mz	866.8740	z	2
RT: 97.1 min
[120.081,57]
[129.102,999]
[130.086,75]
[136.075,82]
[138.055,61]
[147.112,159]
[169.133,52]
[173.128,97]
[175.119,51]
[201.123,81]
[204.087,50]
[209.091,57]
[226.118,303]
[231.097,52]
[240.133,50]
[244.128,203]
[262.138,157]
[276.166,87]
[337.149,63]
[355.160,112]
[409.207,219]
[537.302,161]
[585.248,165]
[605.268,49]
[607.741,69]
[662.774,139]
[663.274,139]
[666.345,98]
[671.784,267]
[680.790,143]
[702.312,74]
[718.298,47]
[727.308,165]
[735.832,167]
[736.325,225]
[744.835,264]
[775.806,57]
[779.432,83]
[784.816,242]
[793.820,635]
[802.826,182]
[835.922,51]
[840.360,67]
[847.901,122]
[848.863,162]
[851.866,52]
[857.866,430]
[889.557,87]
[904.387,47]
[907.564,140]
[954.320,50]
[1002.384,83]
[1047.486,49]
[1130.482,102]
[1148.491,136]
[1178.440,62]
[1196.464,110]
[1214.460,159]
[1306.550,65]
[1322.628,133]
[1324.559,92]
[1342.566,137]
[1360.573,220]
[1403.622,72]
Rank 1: S(ph)DKPDMAEIEKFDK
Match confidence: 90%
Monoisotopic mass: 1731.7427 Da | Mass error: -5.3 ppm | Cleavages seen: 7 of 13 | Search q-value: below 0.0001
Fragment annotation:
| m/z | ion |
|---|---|
| 120.08 | immonium F |
| 129.10 | y1-H2O |
| 130.09 | y1-NH3 |
| 147.11 | y1 |
| 244.13 | y2-H2O |
| 262.14 | y2 |
| 409.21 | y3 |
| 537.30 | y4 |
| 662.77 | b11(2+) |
| 663.27 | b11(2+) M+1 |
| 666.35 | y5 |
| 727.31 | b7-H3PO4 |
| 736.33 | b12(2+) |
| 744.84 | b13-H3PO4(2+) |
| 779.43 | y6 |
| 784.82 | b13-H2O(2+) |
| 793.82 | b13(2+) |
| 857.87 | precursor-H2O(2+) |
| 954.32 | b8 |
| 1178.44 | b10-H2O |
| 1196.46 | b10 |
| 1306.55 | b11-H2O |
| 1322.63 | y11 |
| 1324.56 | b11 |

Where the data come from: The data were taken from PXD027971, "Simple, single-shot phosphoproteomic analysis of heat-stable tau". Species in the dataset: Macaca mulatta and Rattus norvegicus. Conditions of this sample: material: dorsolateral prefrontal cortex; time: 25.3 years of age; age group: aged; extract: heat-stable fraction, total lysate (unenriched). Digestion enzyme: trypsin. Run on Q Exactive.